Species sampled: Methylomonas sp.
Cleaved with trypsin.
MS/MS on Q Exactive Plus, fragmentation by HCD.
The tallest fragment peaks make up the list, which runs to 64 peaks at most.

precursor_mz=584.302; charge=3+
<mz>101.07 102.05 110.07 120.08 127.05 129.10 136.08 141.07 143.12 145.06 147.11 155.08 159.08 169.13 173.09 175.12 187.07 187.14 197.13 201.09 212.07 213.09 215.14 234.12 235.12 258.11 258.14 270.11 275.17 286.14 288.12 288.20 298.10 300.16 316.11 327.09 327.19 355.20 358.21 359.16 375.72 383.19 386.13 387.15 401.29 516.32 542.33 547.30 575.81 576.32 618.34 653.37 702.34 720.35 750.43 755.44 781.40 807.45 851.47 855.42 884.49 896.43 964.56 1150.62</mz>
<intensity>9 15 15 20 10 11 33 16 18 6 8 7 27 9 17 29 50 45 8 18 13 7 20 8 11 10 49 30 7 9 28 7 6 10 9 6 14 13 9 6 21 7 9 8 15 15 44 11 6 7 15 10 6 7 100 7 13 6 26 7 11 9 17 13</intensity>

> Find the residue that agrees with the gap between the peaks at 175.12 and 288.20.
The separation is 113.08, consistent with leucine or isoleucine (L/I) at residue mass 113.08.

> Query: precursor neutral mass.
By the relation M = (m/z − 1.00728) × 3, M is 1749.884 Da.

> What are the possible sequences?
GETIAEGELTPHDILR (near certain, 99%)

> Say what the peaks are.
imm. E at 102.05, imm. H at 110.07, a2 at 159.08, int(AE-CO) at 173.09, y1 at 175.12, b2 at 187.07, int(TI-CO) at 187.14, int(TI-H2O) at 197.13, int(AE) at 201.09, int(TI) at 215.14, int(PH) at 235.12, int(AEG) at 258.11, b3-H2O at 270.11, b3 at 288.12, y2 at 288.20, int(EGE-H2O) at 298.10, int(GEL) at 300.16, int(EGE) at 316.11, y5++ at 327.19, y6++ at 375.72, b4-H2O at 383.19, int(AEGE) at 387.15, y3 at 401.29, y4 at 516.32, y9++ at 547.30, y10++ at 575.81, int(PHDIL) at 576.32, y5 at 653.37, y6 at 750.43, y7 at 851.47, y8 at 964.56, y10 at 1150.62